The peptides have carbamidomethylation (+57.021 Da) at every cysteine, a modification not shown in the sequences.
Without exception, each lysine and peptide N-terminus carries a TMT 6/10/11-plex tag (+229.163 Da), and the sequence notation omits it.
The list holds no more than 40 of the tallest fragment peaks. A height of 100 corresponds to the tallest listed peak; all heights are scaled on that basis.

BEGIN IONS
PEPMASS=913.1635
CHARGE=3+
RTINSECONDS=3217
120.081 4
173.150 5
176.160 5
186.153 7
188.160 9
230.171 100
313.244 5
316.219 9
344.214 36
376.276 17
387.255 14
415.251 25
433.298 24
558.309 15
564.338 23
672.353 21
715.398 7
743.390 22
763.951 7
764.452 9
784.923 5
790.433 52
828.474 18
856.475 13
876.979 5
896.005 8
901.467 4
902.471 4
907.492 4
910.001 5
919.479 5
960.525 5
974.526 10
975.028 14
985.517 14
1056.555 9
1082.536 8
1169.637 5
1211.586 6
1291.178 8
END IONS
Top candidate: NAE[Methyl]NAIEALKEYEPEMGK - 0.90
Modifications: methylation on E3; Monoisotopic mass: 2736.4613 Da; Intensity explained: 90%; Bond coverage: 16 of 17; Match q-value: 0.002; Order not shown by the fragments: P14-E15
Labelled peaks: 230.171 -> cleaved tag | 316.219 -> a1 | 344.214 -> b1 | 376.276 -> y1 | 387.255 -> a2 | 415.251 -> b2 | 433.298 -> y2 | 558.309 -> b3 | 564.338 -> y3 | 672.353 -> b4 | 715.398 -> a5 | 743.390 -> b5 | 763.951 -> b10^2+ | 764.452 -> b10^2+ iso1 | 784.923 -> y9^2+ | 790.433 -> y5 | 828.474 -> b11^2+ | 856.475 -> b6 | 876.979 -> y11^2+ | 901.467 -> y6-18 | 902.471 -> y6-18 iso1 | 907.492 -> precursor-17^3+ | 910.001 -> b12^2+ | 919.479 -> y6 | 974.526 -> b13^2+ | 975.028 -> b13^2+ iso1 | 985.517 -> b7 | 1056.555 -> b8 | 1082.536 -> y7 | 1169.637 -> b9 | 1211.586 -> y8

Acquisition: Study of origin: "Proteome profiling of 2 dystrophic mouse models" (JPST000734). The sample was prepared from Mus musculus. The peptides come from proteins digested with trypsin. Mass spectrometer: Q Exactive. Fragmentation method: HCD.